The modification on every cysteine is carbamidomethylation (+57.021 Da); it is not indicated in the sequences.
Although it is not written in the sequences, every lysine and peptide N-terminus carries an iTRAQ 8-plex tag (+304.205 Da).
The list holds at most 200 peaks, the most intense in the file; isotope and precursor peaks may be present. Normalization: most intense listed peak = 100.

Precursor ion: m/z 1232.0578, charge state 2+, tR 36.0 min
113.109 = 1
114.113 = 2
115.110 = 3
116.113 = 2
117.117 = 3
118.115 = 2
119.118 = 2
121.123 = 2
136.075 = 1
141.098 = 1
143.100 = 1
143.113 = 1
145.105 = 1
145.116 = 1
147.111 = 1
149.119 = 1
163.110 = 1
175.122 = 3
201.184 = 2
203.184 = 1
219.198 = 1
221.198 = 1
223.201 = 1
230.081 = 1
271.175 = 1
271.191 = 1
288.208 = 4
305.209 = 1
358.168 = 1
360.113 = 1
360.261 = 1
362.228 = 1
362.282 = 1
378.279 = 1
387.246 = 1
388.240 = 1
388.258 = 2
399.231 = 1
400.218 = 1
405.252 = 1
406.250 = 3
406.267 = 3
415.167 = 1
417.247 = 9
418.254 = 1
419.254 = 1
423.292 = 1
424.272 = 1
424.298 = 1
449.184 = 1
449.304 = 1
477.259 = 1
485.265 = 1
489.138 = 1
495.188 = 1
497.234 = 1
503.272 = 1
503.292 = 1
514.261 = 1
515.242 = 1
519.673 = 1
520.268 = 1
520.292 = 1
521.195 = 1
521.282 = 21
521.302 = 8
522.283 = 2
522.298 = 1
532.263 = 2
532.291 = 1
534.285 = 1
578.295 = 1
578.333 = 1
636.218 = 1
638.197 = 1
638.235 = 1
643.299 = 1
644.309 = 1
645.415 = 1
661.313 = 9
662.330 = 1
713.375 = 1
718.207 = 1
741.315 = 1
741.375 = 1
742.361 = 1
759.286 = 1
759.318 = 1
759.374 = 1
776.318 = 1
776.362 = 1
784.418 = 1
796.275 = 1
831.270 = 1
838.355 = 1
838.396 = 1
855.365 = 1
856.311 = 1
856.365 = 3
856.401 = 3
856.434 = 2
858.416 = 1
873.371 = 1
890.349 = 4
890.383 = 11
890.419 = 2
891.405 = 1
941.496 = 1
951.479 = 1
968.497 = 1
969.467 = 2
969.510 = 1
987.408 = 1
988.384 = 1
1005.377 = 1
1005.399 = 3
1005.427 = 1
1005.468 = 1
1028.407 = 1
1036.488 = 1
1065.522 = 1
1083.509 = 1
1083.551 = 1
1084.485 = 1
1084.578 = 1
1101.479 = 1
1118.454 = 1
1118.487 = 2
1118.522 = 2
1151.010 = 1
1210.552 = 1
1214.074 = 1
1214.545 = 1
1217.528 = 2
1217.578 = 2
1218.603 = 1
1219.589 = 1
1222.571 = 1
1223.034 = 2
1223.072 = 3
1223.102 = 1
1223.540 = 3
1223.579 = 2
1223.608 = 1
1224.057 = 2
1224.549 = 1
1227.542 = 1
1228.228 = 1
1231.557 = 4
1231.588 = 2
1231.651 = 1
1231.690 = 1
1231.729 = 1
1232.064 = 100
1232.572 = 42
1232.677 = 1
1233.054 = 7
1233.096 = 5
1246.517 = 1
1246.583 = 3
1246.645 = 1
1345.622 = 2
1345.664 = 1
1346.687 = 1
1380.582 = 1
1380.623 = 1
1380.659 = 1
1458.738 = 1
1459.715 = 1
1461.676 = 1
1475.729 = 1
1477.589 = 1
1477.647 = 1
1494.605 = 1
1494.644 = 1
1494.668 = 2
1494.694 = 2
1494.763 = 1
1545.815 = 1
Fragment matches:
175.12,y(1)
288.21,y(2)
417.25,y(3)
532.26,y(4)
661.31,y(5)
890.38,y(7)
1005.40,y(8)
1118.49,y(9)
1217.58,y(10)
1380.62,y(11)
1494.67,y(12)
406.27,b(1)
521.28,b(2)
741.38,b(4)
856.40,b(5)
969.47,b(6)
1083.51,b(7)
1246.58,b(8)
1345.66,b(9)
1458.74,b(10)
271.18,y(2)-NH3
399.23,y(3)-H2O
400.22,y(3)-NH3
514.26,y(4)-H2O
515.24,y(4)-NH3
643.30,y(5)-H2O
759.32,y(6)-NH3
873.37,y(7)-NH3
987.41,y(8)-H2O
988.38,y(8)-NH3
1101.48,y(9)-NH3
1477.65,y(12)-NH3
503.27,b(2)-H2O
838.40,b(5)-H2O
951.48,b(6)-H2O
1065.52,b(7)-H2O
713.38,a(4)
1223.07,prec-H2O++
1223.54,prec-NH3++
136.08,imm(Y)
113.11,tag reporter
114.11,tag reporter
115.11,tag reporter
116.11,tag reporter
117.12,tag reporter
118.12,tag reporter
119.12,tag reporter
418.25,y(3) M+1
419.25,y(3) M+2
522.28,b(2) M+1
1223.58,prec-H2O++ M+1
Candidate sequences:
1. TN[Deamidated]GYDINYVLDNDEDEIR, almost certain
Mods: deamidation on N2
Monoisotopic mass: 2462.1392 Da
Error: -15.5 ppm
Share of listed intensity explained: 31%
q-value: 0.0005
Neutral mass: 2462.101 Da

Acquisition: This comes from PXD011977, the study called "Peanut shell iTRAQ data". The sample comes from Arachis hypogaea. Sample details: run type: fraction series; material: shell; extract: high-pH reversed-phase peptide fraction; itraq channels: mixed treatment conditions. The proteins underwent trypsin digestion. The instrument was TripleTOF 5600.